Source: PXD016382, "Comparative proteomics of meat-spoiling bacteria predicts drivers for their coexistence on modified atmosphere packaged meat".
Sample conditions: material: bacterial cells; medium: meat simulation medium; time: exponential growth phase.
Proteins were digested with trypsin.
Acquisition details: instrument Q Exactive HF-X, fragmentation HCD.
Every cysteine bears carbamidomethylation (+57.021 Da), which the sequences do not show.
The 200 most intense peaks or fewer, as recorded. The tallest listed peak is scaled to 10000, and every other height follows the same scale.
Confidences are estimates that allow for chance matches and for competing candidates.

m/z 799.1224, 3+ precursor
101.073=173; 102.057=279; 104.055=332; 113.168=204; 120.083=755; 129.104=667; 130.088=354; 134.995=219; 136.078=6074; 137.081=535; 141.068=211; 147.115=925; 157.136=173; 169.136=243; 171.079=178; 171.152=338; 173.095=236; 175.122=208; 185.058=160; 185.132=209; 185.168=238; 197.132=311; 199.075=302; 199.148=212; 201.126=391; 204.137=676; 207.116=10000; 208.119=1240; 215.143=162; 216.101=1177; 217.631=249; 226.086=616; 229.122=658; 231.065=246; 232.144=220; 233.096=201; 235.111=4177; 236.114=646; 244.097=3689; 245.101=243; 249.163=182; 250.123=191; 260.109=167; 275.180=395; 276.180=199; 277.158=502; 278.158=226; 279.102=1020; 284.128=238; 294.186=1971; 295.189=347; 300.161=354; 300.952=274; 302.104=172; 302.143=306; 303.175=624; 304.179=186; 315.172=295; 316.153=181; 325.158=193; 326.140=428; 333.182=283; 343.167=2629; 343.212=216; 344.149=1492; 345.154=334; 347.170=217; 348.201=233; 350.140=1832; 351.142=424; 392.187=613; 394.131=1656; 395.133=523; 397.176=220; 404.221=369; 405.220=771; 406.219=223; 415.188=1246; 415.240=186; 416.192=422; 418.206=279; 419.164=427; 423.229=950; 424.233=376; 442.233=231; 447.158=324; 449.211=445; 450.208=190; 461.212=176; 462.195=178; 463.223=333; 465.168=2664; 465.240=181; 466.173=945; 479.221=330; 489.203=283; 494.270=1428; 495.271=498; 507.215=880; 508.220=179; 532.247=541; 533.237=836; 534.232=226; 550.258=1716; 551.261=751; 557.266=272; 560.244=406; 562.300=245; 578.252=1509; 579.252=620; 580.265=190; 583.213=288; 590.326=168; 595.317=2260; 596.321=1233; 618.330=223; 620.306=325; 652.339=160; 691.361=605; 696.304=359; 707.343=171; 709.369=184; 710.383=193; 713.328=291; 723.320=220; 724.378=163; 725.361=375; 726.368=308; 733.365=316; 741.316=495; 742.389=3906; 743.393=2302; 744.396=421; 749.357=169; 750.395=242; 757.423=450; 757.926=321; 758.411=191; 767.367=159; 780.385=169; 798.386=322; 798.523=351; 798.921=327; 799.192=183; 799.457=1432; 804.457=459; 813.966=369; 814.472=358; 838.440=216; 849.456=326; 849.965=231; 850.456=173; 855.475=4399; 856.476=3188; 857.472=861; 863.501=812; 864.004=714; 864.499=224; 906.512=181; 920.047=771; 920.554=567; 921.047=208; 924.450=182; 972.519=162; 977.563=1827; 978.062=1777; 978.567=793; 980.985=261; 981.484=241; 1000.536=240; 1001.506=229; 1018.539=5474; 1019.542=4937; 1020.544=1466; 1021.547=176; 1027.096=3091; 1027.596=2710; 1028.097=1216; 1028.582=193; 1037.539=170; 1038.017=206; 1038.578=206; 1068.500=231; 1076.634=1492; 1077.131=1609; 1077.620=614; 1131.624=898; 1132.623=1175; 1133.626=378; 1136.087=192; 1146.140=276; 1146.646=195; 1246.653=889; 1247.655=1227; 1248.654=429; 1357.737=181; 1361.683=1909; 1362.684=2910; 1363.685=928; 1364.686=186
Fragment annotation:
| m/z | ion |
|---|---|
| 147.12 | y1 |
| 204.14 | y2 |
| 333.18 | y3 |
| 404.22 | y4 |
| 590.33 | y6 |
| 804.46 | y8 |
| 1357.74 | y13 |
| 757.42 | y14^2 |
| 813.97 | y15^2 |
| 863.50 | y16^2 |
| 920.05 | y17^2 |
| 977.56 | y18^2 |
| 1027.10 | y19^2 |
| 1076.63 | y20^2 |
| 244.10 | b2 |
| 343.17 | b3 |
| 442.23 | b4 |
| 557.27 | b5 |
| 129.10 | y1-H2O |
| 130.09 | y1-NH3 |
| 316.15 | y3-NH3 |
| 226.09 | b2-H2O |
| 325.16 | b3-H2O |
| 326.14 | b3-NH3 |
| 652.34 | b6-H2O |
| 216.10 | a2 |
| 315.17 | a3 |
| 300.16 | VAE internal |
| 102.06 | immonium E |
| 245.10 | b2 M+1 |
| 757.93 | y14^2 M+1 |
| 814.47 | y15^2 M+1 |
| 864.00 | y16^2 M+1 |
| 864.50 | y16^2 M+2 |
| 920.55 | y17^2 M+1 |
| 978.06 | y18^2 M+1 |
| 978.57 | y18^2 M+2 |
| 1027.60 | y19^2 M+1 |
| 1028.10 | y19^2 M+2 |
| 1077.13 | y20^2 M+1 |
Suggested sequence: NEVVDIVIRPEDLVLTSVAEGK
P(correct): 0.99
Mods: none
Theoretical neutral mass: 2394.3006 Da
Share of listed intensity explained: 22%
Bond coverage: 14 of 21
Protein match: ABC transporter ATP-binding protein (potA, A0A1D2K0H1)
Protein positions: 269-290
Organism: Brochothrix thermosphacta
Order taken from the database: N1-E2, P10-V14, L15-T16, S17-V18
Likely also present: AYDDLYLFTAEFK (2+), giving b2 235.11, y2 294.19, b3 350.14, y3 423.23, b4 465.17, y4 494.27, b5 578.25, y5 595.32, b6 741.32, y6 742.39, y7 855.48, y8 1018.54, y9 1131.62, y10 1246.65, y11 1361.68